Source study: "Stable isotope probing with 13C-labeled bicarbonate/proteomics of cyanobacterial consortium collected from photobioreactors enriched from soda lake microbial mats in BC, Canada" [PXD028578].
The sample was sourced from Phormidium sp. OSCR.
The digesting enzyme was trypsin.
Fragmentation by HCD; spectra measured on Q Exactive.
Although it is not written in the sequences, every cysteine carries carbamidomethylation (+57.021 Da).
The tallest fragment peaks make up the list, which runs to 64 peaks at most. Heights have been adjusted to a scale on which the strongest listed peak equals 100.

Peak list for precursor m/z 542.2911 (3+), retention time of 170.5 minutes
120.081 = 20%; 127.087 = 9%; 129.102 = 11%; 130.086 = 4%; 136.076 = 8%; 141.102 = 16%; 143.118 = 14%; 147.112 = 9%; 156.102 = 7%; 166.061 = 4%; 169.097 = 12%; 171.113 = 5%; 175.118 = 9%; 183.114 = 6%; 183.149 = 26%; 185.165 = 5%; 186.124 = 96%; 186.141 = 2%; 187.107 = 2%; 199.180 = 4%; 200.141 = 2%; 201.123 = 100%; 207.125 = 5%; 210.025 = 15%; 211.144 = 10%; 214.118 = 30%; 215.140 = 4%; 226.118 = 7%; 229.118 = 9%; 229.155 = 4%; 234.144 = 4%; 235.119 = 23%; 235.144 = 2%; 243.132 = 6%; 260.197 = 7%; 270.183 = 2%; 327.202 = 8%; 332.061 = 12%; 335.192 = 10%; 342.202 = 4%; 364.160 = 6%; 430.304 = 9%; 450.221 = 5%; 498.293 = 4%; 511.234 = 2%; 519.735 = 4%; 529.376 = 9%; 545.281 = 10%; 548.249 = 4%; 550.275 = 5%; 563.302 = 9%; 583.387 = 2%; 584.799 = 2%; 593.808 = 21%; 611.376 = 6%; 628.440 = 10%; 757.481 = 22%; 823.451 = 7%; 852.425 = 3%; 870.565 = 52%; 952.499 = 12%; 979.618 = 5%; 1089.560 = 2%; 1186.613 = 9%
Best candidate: DIPLPHEFILDTSK
Reliability: confident, 99%
Error: +0.4 ppm
Cleavages seen: 10 of 13
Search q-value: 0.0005
Measured neutral mass: 1623.851 Da
Peptide ends: one end was not made by the enzyme
Stretches of unproven order: D1-I2, P3-L4, F8-I9
Assigned peaks:
120.081 = 20% [imm. F]; 127.087 = 9% [n/a]; 129.102 = 11% [y1-H2O]; 130.086 = 4% [y1-NH3]; 136.076 = 8% [n/a]; 141.102 = 16% [n/a]; 143.118 = 14% [n/a]; 147.112 = 9% [y1]; 156.102 = 7% [n/a]; 166.061 = 4% [n/a]; 169.097 = 12% [n/a]; 171.113 = 5% [n/a]; 175.118 = 9% [n/a]; 183.114 = 6% [n/a]; 183.149 = 26% [n/a]; 185.165 = 5% [n/a]; 186.124 = 96% [n/a]; 186.141 = 2% [n/a]; 187.107 = 2% [n/a]; 199.180 = 4% [n/a]; 200.141 = 2% [n/a]; 201.123 = 100% [a2]; 207.125 = 5% [n/a]; 210.025 = 15% [n/a]; 211.144 = 10% [n/a]; 214.118 = 30% [n/a]; 215.140 = 4% [n/a]; 226.118 = 7% [n/a]; 229.118 = 9% [b2]; 229.155 = 4% [n/a]; 234.144 = 4% [y2]; 235.119 = 23% [n/a]; 235.144 = 2% [n/a]; 243.132 = 6% [n/a]; 260.197 = 7% [n/a]; 270.183 = 2% [n/a]; 327.202 = 8% [n/a]; 332.061 = 12% [n/a]; 335.192 = 10% [y3]; 342.202 = 4% [internal ILD]; 364.160 = 6% [internal PHE]; 430.304 = 9% [n/a]; 450.221 = 5% [y4]; 498.293 = 4% [n/a]; 511.234 = 2% [n/a]; 519.735 = 4% [n/a]; 529.376 = 9% [n/a]; 545.281 = 10% [y9++]; 548.249 = 4% [n/a]; 550.275 = 5% [n/a]; 563.302 = 9% [y5]; 583.387 = 2% [n/a]; 584.799 = 2% [y10-H2O++]; 593.808 = 21% [y10++]; 611.376 = 6% [n/a]; 628.440 = 10% [n/a]; 757.481 = 22% [n/a]; 823.451 = 7% [y7]; 852.425 = 3% [n/a]; 870.565 = 52% [n/a]; 952.499 = 12% [y8]; 979.618 = 5% [n/a]; 1089.560 = 2% [y9]; 1186.613 = 9% [y10]